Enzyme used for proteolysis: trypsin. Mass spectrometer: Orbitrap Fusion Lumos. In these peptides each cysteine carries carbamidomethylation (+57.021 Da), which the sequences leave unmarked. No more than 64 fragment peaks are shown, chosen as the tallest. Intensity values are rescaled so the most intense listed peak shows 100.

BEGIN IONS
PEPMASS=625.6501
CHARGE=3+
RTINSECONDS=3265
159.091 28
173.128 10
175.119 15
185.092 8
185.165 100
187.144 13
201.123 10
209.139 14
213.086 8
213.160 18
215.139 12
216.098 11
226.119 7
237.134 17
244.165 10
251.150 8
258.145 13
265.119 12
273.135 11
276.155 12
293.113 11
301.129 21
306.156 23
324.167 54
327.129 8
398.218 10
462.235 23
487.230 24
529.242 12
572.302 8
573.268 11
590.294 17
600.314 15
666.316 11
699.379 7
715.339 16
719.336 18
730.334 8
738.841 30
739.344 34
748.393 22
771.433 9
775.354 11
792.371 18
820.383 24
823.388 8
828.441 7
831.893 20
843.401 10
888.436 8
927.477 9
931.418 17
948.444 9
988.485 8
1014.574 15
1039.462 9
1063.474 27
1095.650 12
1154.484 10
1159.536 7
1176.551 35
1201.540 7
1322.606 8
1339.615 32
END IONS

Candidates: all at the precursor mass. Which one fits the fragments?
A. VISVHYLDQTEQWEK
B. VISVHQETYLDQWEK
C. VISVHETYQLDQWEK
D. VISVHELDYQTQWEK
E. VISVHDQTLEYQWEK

VISVHYLDQTEQWEK, listed as A.

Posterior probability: 0.99
Fragment annotation:
* 159.091 = W immonium
* 173.128 = internal-IS-28
* 185.165 = a2
* 201.123 = internal-IS
* 209.139 = internal-VH-28
* 213.160 = b2
* 237.134 = internal-VH
* 258.145 = y2-18
* 273.135 = internal-HY-28
* 276.155 = y2
* 301.129 = internal-HY
* 306.156 = internal-SVH-18
* 324.167 = internal-SVH
* 462.235 = y3
* 487.230 = internal-SVHY
* 529.242 = internal-HYLD
* 573.268 = y4-17
* 590.294 = y4
* 699.379 = b6
* 719.336 = y5
* 730.334 = y11-17(2+)
* 738.841 = y11(2+)
* 739.344 = y11(2+)+i
* 820.383 = y6
* 831.893 = y13(2+)
* 888.436 = y14(2+)
* 931.418 = y7-17
* 948.444 = y7
* 1063.474 = y8
* 1159.536 = y9-17
* 1176.551 = y9
* 1339.615 = y10